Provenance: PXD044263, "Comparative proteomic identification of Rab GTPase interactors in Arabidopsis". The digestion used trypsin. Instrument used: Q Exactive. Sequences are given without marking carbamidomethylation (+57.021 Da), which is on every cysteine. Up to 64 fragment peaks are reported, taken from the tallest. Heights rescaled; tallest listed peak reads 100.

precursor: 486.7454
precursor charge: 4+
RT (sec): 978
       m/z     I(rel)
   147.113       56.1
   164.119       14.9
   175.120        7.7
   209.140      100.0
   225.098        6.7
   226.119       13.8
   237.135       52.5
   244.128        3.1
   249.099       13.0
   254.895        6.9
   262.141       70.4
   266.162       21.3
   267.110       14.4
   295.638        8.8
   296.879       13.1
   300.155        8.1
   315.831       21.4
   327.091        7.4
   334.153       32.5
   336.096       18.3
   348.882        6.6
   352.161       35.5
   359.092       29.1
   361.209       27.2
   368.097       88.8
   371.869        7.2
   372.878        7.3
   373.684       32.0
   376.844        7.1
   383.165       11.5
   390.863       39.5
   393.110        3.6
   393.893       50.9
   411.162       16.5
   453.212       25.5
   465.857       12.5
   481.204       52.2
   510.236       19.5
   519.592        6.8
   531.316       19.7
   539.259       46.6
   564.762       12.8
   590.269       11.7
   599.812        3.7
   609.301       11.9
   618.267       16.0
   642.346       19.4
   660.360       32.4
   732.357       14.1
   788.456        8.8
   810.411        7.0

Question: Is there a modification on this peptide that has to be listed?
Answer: None.

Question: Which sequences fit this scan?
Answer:
1) HVDEHKSGEHKEGIVDK	confident

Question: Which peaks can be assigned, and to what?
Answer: 147.113 [y1], 262.141 [y2], 361.209 [y3], 531.316 [y5], 266.162 [y5++], 660.360 [y6], 788.456 [y7], 599.812 [y11++], 237.135 [b2], 352.161 [b3], 481.204 [b4], 618.267 [b5], 373.684 [b6++], 510.236 [b9++], 244.128 [y2-H2O], 642.346 [y6-H2O], 334.153 [b3-H2O], 209.140 [a2], 453.212 [a4], 590.269 [a5], 249.099 [internal EH-H2O], 267.110 [internal EH], 300.155 [internal EGI], 411.162 [internal SGEH]

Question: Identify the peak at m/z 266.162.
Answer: What appears at m/z 266.162 is y5++, namely the last 5 residues (GIVDK), charge 2+.

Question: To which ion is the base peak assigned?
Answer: That peak, m/z 209.140, is a2: the first 2 residues (HV), charge 1+, minus CO.